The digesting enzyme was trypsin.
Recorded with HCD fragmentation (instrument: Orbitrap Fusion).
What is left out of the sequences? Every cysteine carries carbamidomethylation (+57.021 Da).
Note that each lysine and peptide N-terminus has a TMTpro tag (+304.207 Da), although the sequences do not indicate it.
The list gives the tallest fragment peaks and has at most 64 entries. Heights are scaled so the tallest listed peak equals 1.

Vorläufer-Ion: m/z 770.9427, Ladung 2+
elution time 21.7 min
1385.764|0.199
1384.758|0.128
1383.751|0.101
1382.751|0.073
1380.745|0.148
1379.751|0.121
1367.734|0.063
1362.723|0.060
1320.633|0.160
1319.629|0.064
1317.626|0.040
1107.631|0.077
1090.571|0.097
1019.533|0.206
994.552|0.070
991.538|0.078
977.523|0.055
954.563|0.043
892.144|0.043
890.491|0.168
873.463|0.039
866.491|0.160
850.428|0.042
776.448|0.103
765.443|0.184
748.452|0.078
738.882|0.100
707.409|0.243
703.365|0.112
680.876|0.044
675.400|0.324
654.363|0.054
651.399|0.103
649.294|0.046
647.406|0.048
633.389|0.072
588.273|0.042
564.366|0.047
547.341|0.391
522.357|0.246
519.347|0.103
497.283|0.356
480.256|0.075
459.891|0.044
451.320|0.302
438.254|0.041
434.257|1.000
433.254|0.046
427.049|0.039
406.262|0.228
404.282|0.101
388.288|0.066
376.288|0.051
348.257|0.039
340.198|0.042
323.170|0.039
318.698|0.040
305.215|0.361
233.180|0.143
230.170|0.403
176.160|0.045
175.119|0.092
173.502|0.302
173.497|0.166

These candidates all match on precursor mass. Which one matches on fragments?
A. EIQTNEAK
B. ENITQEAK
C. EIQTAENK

A
b and y ions with a match: 14 for A, 8 for B and 10 for C.

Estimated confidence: firm
Peak identities:
  305.215 cleaved tag
  406.262 a1
  434.257 b1
  451.320 y1
  519.347 a2
  522.357 y2
  547.341 b2
  633.389 y3-H2O
  647.406 a3
  651.399 y3
  675.400 b3
  748.452 a4
  765.443 y4
  776.448 b4
  866.491 y5
  873.463 b5-NH3
  890.491 b5
  977.523 y6-NH3
  991.538 a6
  994.552 y6
  1019.533 b6
  1090.571 b7
  1107.631 y7